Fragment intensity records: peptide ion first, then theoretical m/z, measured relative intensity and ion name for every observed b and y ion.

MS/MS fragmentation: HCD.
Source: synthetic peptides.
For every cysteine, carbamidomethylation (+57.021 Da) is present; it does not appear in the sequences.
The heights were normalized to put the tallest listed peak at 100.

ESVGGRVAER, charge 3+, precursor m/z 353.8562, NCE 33
- 372.709:100 (y7++)
- 175.119:26 (y1+)
- 422.243:22 (y8++)
- 474.267:15 (y4+)
- 375.199:12 (y3+)
- 465.759:9 (y9++)
- 344.198:9 (y6++)
- 304.162:3 (y2+)
- 343.185:2 (b7++)
- 687.390:2 (y6+)
- 315.688:1 (y5++)
- 217.082:1 (b2+)
- 756.400:1 (b8+)

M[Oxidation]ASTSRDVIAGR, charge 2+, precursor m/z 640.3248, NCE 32
- 515.330:100 (y5+)
- 175.119:67 (y1+)
- 765.320:40 (b7+)
- 303.178:34 (y3+)
- 219.080:31 (b2+)
- 566.807:30 (y11++)
- 630.357:29 (y6+)
- 416.262:23 (y4+)
- 1048.509:21 (b10+)
- 1105.531:19 (b11+)
- 977.472:16 (b9+)
- 232.140:15 (y2+)
- 864.388:12 (b8+)
- 437.249:10 (y8++)
- 393.733:10 (y7++)
- 487.773:8 (y9++)
- 306.112:7 (b3+)
- 524.758:7 (b10++)

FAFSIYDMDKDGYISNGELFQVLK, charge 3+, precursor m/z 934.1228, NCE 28
- 1134.615:100 (y10+)
- 219.113:91 (b2+)
- 933.540:62 (y8+)
- 1118.036:44 (y19++)
- 1047.583:40 (y9+)
- 747.476:39 (y6+)
- 634.392:34 (y5+)
- 366.181:33 (b3+)
- 147.113:28 (y1+)
- 487.324:27 (y4+)
- 453.213:21 (b4+)
- 1036.504:20 (y18++)
- 359.265:18 (y3+)
- 260.197:18 (y2+)
- 1218.094:17 (y21++)
- 1553.662:17 (b13+)

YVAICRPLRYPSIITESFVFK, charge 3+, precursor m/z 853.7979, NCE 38
- 147.113:100 (y1+)
- 294.181:91 (y2+)
- 1010.538:74 (b17++)
- 967.022:68 (b16++)
- 1084.072:49 (b18++)
- 263.139:33 (b2+)
- 334.176:27 (b3+)
- 851.977:22 (b14++)
- 902.501:20 (b15++)
- 393.250:14 (y3+)
- 795.435:14 (b13++)
- 197.128:13 (y3++)
- 763.392:11 (b6+)
- 1133.606:11 (b19++)

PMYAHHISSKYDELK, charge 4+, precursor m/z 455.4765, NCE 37
- 147.113:100 (y1+)
- 260.197:81 (y2+)
- 667.330:69 (y5+)
- 504.266:63 (y4+)
- 229.101:57 (b2+)
- 969.489:45 (y8+)
- 600.260:41 (b5+)
- 392.164:36 (b3+)
- 610.320:24 (y10++)
- 463.201:24 (b4+)
- 369.163:22 (b6++)
- 389.239:22 (y3+)
- 1082.573:18 (y9+)
- 737.319:18 (b6+)
- 882.457:15 (y7+)
- 485.248:13 (y8++)
- 1219.632:13 (y10+)
- 678.849:11 (y11++)
- 795.899:7 (y13++)
- 541.790:6 (y9++)
- 469.221:6 (b8++)
- 441.732:5 (y7++)
- 452.902:5 (y11+++)
- 425.705:5 (b7++)
- 658.316:3 (b11++)
- 850.403:2 (b7+)
- 398.216:2 (y6++)
- 334.169:2 (y5++)

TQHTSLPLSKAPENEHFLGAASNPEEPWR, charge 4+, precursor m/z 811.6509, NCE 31
- 813.389:100 (y6+)
- 458.251:53 (y3+)
- 1213.560:47 (y11+)
- 668.336:38 (b6+)
- 407.198:38 (y6++)
- 587.294:36 (y4+)
- 1326.644:29 (y12+)
- 367.172:27 (b3+)
- 230.114:26 (b2+)
- 1014.464:26 (y8+)
- 1085.501:26 (y9+)
- 1040.480:24 (y18++)
- 927.432:21 (y7+)
- 590.964:19 (b16+++)
- 716.336:19 (y5+)
- 817.413:16 (b15++)
- 175.119:13 (y1+)
- 1473.712:13 (y13+)
- 965.505:12 (b9+)
- 555.252:12 (b5+)
- 1156.538:12 (y10+)
- 878.473:10 (b8+)
- 886.437:9 (b25+++)
- 582.822:9 (b11++)
- 720.367:9 (b20+++)
- 468.220:8 (b4+)
- 383.198:8 (b7++)
- 1075.998:8 (y19++)
- 737.360:7 (y13++)
- 639.987:7 (b17+++)
- 885.942:6 (b16++)
- 696.688:5 (b19+++)
- 929.451:4 (b26+++)
- 1080.048:4 (b20++)
- 1044.529:4 (b19++)
- 765.389:4 (b7+)
- 1288.630:4 (y23++)
- 805.889:4 (y14++)
- 859.422:3 (y23+++)
- 959.476:3 (b17++)
- 677.681:3 (b18+++)
- 1005.497:3 (y27+++)
- 744.047:3 (b21+++)
- 1115.566:3 (b21++)
- 1240.104:3 (y22++)
- 1164.637:3 (b11+)
- 1633.818:3 (b15+)

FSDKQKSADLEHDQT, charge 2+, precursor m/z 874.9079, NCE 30
- 751.350:100 (b13++)
- 815.379:68 (b14++)
- 500.210:44 (y4+)
- 606.288:42 (b5+)
- 742.337:29 (y6+)
- 693.836:25 (b12++)
- 1015.433:24 (y9+)
- 700.344:24 (y12++)
- 504.243:23 (b9++)
- 1007.479:23 (b9+)
- 1249.606:23 (b11+)
- 801.374:18 (y14++)
- 734.383:14 (b6+)
- 478.230:14 (b4+)
- 1271.586:13 (y11+)
- 1143.528:12 (y10+)
- 629.253:11 (y5+)
- 892.452:11 (b8+)
- 1120.563:11 (b10+)
- 757.858:10 (y13++)